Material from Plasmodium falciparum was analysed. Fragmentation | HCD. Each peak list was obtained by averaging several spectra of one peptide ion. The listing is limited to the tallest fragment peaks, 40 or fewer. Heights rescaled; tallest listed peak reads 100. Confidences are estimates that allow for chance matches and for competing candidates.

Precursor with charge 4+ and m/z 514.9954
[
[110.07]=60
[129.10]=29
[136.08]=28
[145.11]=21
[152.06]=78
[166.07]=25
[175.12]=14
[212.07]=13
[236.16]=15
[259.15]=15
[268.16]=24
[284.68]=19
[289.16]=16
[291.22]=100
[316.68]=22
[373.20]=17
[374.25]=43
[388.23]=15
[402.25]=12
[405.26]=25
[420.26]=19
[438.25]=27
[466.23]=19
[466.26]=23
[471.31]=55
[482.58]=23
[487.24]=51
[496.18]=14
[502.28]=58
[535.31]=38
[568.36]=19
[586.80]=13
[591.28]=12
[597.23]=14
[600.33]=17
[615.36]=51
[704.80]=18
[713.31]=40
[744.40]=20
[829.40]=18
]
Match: [iTRAQ4plex]-NNNLNDTHNEDPPM[Oxidation]K[iTRAQ4plex] (0.99)
Chemical formula: C78[13C]6H133N25[15N]2O31S | Monoisotopic mass: 2055.9524 Da | Bonds covered: 10 of 14
Peaks accounted for:
m/z 291.22: y1
m/z 110.07: H immonium
m/z 471.31: y3-CH4SO
m/z 487.24: b3
m/z 374.25: y2-CH4SO
m/z 713.31: b11++
m/z 535.31: y3
m/z 438.25: y2
m/z 268.16: y3++
m/z 316.68: y4++
m/z 145.11: whole tag
m/z 568.36: y4-CH4SO
m/z 284.68: y4-CH4SO++
m/z 829.40: b6
m/z 704.80: b11-NH3++
m/z 373.20: b2
m/z 600.33: b4
m/z 236.16: y3-CH4SO++
m/z 259.15: b1
m/z 496.18: internal HNED
m/z 591.28: b9++